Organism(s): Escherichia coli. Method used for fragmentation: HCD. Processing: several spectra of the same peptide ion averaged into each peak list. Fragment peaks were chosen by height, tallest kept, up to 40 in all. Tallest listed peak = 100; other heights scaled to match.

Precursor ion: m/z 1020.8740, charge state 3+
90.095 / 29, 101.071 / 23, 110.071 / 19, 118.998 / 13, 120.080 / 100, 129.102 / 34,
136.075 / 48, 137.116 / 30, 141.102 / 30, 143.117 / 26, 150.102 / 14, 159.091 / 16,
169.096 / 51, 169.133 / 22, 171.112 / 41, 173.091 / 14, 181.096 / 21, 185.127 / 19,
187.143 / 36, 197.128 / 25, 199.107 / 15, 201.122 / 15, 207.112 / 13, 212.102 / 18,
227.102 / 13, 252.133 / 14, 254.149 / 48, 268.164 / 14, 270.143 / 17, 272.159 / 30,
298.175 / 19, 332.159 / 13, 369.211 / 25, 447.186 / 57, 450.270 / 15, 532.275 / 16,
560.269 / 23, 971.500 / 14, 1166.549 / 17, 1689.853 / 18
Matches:
#1 VATITLNPAYDLVGFCPEIERGEVNLVK - 60%
Fragment annotation:
- 120.080: F immonium
- 129.102: y1-H2O+
- 136.075: Y immonium
- 143.117: a2+
- 171.112: b2+
- 254.149: b3-H2O+
- 272.159: b3+
- 332.159: internal PAY
- 447.186: internal PAYD
- 560.269: internal PAYDL
- 1689.853: y15+